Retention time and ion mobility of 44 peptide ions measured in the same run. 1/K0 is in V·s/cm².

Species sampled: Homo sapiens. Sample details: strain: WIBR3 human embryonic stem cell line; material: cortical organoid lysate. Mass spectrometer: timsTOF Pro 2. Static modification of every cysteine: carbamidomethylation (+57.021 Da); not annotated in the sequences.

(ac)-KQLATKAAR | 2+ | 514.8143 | 4.1 min | 0.857
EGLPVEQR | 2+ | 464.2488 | 18.2 min | 0.776
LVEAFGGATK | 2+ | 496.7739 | 26.1 min | 0.808
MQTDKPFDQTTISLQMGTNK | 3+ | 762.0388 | 50.3 min | 0.954
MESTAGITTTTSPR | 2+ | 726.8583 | 23.0 min | 0.981
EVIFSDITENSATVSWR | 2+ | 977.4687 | 70.8 min | 1.104
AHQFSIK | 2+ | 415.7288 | 8.7 min | 0.737
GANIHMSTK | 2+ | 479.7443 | 4.2 min | 0.807
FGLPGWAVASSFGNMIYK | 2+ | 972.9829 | 54.1 min | 1.104
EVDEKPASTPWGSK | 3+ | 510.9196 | 22.2 min | 0.802
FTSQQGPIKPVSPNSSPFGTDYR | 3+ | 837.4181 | 47.2 min | 0.919
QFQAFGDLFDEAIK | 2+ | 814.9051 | 77.0 min | 1.015
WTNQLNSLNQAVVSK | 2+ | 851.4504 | 48.4 min | 1.066
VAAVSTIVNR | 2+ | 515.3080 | 27.4 min | 0.820
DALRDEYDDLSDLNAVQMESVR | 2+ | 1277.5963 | 66.3 min | 1.230
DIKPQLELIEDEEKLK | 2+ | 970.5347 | 54.2 min | 1.156
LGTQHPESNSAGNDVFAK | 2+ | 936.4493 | 21.4 min | 1.095
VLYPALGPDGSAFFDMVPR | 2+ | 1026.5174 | 87.3 min | 1.134
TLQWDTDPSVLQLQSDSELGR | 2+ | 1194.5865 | 69.6 min | 1.239
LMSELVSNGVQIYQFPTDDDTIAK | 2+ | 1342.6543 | 74.4 min | 1.287
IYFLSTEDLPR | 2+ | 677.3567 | 61.7 min | 0.999
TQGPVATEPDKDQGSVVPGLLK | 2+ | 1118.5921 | 47.7 min | 1.181
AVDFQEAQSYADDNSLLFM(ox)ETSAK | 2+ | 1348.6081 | 65.9 min | 1.290
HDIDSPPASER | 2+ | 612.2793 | 8.9 min | 0.870
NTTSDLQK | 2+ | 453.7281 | 3.9 min | 0.773
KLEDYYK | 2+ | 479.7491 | 13.7 min | 0.802
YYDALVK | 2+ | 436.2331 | 26.8 min | 0.772
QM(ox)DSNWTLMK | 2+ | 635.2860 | 36.9 min | 0.912
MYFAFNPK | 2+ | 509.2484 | 47.8 min | 0.816
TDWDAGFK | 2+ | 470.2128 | 34.6 min | 0.754
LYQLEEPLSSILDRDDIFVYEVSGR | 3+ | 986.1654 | 96.2 min | 0.993
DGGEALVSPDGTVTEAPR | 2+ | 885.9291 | 43.3 min | 1.052
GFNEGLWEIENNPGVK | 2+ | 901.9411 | 59.8 min | 1.049
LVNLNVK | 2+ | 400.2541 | 25.8 min | 0.722
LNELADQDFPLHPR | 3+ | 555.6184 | 48.1 min | 0.809
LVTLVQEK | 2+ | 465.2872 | 27.1 min | 0.787
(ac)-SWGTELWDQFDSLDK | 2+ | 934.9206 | 101.5 min | 1.109
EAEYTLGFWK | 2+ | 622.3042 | 59.1 min | 0.892
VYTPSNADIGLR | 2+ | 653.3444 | 39.4 min | 0.926
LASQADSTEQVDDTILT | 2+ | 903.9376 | 53.2 min | 1.063
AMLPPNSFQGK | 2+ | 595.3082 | 34.9 min | 0.870
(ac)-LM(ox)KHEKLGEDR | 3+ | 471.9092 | 14.8 min | 0.774
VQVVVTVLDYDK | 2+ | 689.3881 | 57.0 min | 0.951
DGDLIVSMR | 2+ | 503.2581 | 43.9 min | 0.806